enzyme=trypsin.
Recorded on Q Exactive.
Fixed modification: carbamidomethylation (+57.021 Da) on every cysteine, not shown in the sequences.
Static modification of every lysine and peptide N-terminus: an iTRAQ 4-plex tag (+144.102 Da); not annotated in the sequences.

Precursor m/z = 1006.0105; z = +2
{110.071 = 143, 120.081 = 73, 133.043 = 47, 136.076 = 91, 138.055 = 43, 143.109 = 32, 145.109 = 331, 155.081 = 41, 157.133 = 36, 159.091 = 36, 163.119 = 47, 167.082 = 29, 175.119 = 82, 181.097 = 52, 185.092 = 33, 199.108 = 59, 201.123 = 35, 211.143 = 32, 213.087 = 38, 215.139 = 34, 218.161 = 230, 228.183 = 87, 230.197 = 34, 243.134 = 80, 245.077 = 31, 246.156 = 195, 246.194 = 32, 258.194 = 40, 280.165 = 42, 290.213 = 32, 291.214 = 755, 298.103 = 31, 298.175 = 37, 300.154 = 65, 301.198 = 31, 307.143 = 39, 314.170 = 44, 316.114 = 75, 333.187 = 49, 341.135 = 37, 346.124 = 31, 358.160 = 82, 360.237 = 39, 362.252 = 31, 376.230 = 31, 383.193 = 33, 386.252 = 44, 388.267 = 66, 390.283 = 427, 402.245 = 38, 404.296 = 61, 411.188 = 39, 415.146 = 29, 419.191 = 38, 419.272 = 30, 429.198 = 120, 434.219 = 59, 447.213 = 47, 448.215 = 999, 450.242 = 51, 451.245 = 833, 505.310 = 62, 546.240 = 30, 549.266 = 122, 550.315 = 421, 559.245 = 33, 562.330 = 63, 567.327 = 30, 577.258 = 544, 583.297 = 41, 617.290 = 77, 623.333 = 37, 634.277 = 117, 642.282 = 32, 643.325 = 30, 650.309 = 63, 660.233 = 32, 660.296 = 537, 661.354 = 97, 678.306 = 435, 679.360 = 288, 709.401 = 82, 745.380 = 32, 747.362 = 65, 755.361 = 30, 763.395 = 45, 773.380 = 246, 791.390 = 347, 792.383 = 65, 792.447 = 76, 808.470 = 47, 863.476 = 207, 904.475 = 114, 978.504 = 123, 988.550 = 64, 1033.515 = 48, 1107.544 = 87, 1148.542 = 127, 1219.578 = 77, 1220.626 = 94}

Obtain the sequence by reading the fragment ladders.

The precursor is at m/z 1006.0105, its charge is 2+, and its neutral mass is 2010.006 Da.

y-ion series, C-terminus onward, starting at 19.018 (water plus a proton):
y1 291.214: +272.196 = K(+144.10)
y2 451.245: +160.031 = C(+57.02)
y3 550.315: +99.070 = V
y4 679.360: +129.045 = E
y5 792.447: +113.087 = L/I
y6 863.476: +71.029 = A
y7 978.504: +115.028 = D
y8 1107.544: +129.040 = E
y9 1220.626: +113.082 = L/I
MH+ exceeds the last y ion by 790.39, corresponding to an unresolved gap

Here is the b series, read from the N-terminus and starting from a proton (1.007):
b1 246.156: +245.149 = T with the terminal +144.10
b2 333.187: +87.031 = S
b3 448.215: +115.028 = D
b4 577.258: +129.043 = E
b5 678.306: +101.048 = T
b6 791.390: +113.084 = L/I
b7 904.475: +113.085 = L/I
b8 1033.515: +129.040 = E
b9 1148.542: +115.027 = D
b10 1219.578: +71.036 = A

The peptide in the match is TSDETLLEDAIEVCK, at 2010.007 Da by calculation. The mass differences alone cannot distinguish L from I.

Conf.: 99%
Assignments:
C(cam) immonium	133.043
whole tag	145.109
int. TL	215.139
a1	218.161
int. LE	243.134
int. DE	245.077
b1	246.156
y1	291.214
int. EDA-H2O	298.103
int. DAI	300.154
int. AIE	314.170
int. EDA	316.114
b2	333.187
int. DET	346.124
int. LED	358.160
int. LEDA	429.198
y2-NH3	434.219
b3	448.215
y2	451.245
a4	549.266
y3	550.315
b4-H2O	559.245
b4	577.258
a5	650.309
b5-H2O	660.296
b5	678.306
y4	679.360
a6	763.395
b6-H2O	773.380
b6	791.390
y5	792.447
y6	863.476
b7	904.475
y7	978.504
b8	1033.515
y8	1107.544
b9	1148.542
b10	1219.578
y9	1220.626